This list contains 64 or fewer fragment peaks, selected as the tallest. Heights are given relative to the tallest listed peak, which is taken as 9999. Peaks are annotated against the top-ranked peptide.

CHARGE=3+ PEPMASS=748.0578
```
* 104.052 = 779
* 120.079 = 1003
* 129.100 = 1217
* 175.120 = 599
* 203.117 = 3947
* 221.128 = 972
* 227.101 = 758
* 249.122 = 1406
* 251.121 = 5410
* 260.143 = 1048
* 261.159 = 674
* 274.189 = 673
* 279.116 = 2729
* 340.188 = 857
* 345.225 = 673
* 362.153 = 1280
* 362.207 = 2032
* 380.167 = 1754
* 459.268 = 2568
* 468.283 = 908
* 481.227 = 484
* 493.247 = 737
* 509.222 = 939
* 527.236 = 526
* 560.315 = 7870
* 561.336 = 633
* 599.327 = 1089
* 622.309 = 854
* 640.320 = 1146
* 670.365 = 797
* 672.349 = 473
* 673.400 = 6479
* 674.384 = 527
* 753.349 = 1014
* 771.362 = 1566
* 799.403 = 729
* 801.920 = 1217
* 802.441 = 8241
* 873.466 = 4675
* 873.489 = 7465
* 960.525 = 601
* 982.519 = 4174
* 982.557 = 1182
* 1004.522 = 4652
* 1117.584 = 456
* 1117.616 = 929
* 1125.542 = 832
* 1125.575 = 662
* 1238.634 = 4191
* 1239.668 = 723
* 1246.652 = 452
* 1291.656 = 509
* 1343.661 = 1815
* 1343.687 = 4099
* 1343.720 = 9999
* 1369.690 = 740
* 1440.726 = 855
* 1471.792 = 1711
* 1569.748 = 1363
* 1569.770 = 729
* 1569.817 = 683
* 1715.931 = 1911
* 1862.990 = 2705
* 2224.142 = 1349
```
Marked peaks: {"y1 +R": 175.120, "y2 +V": 274.189, "y3 +A": 345.225, "y4 +N": 459.268, "y5 +T": 560.315, "y6 +I": 673.400, "y7 +E": 802.441, "y8 +A": 873.489, "y9 +M": 1004.522, "y10 +I": 1117.616, "y11 +E": 1246.652, "y12 +P": 1343.687, "y12²⁺": 672.349, "y13 +K": 1471.792, "y14²⁺ +M": 801.920, "y15 +L": 1715.931, "y16 +F": 1862.990, "y17²⁺ +T": 982.519, "b2 +FM": 279.116, "b3 +T": 380.167, "b4 +F": 527.236, "b5 +L": 640.320, "b6 +M": 771.362, "b9 +KPE": 1125.542, "b10 +I": 1238.634, "b11 +M": 1369.690, "b12 +A": 1440.726, "b13 +E": 1569.748, "b3-H2O": 362.153, "b4-H2O": 509.222, "b5-H2O": 622.309, "b6-H2O": 753.349, "a2": 251.121, "internal TF-CO": 221.128, "internal TF": 249.122, "internal MK": 260.143, "internal FL": 261.159, "internal PEI": 340.188, "internal TFL": 362.207, "internal KPEI": 468.283, "internal MTFL": 493.247, "immonium M": 104.052, "immonium F": 120.079}
First choice: FMTFLMKPEIMAEITNAVR
How sure: secure
Lower-ranked matches: none
Mods: none
Calculated monoisotopic mass: 2241.1360 Da
Precursor mass error: +6.9 ppm
Intensity explained: 73%
Measured neutral mass: 2241.152 Da
Order taken from the database: F1-M2

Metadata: Source organism: Pseudomonas syringae. Culture supernatants concentrated (3 kDa), acetone precipitated, solubilized in urea/thiourea/CHAPS, trypsin digested; micro-LC C18, TripleTOF 5600+, DDA and DIA (SWATH) label-free. Enzyme: trypsin. Instrument for these spectra: TripleTOF 5600.